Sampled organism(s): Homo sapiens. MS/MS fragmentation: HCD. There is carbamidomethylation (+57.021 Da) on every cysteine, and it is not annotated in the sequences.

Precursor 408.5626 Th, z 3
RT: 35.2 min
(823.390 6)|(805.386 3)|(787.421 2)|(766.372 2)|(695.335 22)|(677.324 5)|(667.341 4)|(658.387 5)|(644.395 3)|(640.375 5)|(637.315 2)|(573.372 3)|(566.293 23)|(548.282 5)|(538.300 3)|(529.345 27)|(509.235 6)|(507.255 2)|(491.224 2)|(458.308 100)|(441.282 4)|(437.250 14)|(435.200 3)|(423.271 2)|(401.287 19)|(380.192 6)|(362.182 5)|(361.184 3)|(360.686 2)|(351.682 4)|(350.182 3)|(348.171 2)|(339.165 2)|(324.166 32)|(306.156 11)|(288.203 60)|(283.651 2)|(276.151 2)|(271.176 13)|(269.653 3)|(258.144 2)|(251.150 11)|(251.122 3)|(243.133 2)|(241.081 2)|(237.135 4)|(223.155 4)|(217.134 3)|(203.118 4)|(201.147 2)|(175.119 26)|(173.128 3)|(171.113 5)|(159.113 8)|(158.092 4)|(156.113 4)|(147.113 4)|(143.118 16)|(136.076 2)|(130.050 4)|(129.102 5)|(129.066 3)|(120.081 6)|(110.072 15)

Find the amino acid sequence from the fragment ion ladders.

The precursor is at m/z 408.5626, its charge is 3+, and its neutral mass is 1222.666 Da.

The y ladder begins at 19.018 (water plus a proton) and is read from the C-terminus:
y1 175.119: +156.101 = R
y2 288.203: +113.084 = L/I
y3 401.287: +113.084 = L/I
y4 458.308: +57.021 = G
y5 529.345: +71.037 = A
y6 658.387: +129.042 = E
Delta mass, final y ion to intact peptide (MH+): 565.29 = an open gap

Series: b; read from: N-terminus; start: a proton (1.007):
b? 324.166: +323.159 = an open gap
b? 437.250: +113.084 = L/I
b? 566.293: +129.043 = E
b? 695.335: +129.042 = E
b? 766.372: +71.037 = A
b? 823.390: +57.018 = G
From the last b ion to the whole peptide (MH+, less water): 382.27 = an open gap

Sequence with mass gaps: [323.159]LEEAGLLR. Each L may be isoleucine.

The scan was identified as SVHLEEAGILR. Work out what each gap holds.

323.159 = SVH (calculated 323.159)
Its calculated mass is 1222.667 Da, and the precursor gives 1222.666.

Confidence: 99%
What each peak is: 110.072: imm(H) | 129.066: internal-AG | 143.118: internal-GI-CO | 158.092: y1-NH3 | 159.113: a2 | 171.113: internal-GI | 175.119: y1 | 201.147: y3++ | 223.155: internal-HL-CO | 237.135: internal-VH | 243.133: internal-LE | 251.150: internal-HL | 271.176: y2-NH3 | 283.651: b5++ | 288.203: y2 | 306.156: b3-H2O | 324.166: b3 | 339.165: b6-H2O++ | 348.171: b6++ | 362.182: internal-HLE-H2O | 380.192: internal-HLE | 401.287: y3 | 437.250: b4 | 441.282: y4-NH3 | 458.308: y4 | 509.235: internal-HLEE | 529.345: y5 | 538.300: a5 | 548.282: b5-H2O | 566.293: b5 | 640.375: y6-H2O | 658.387: y6 | 667.341: a6 | 677.324: b6-H2O | 695.335: b6 | 766.372: b7 | 805.386: b8-H2O | 823.390: b8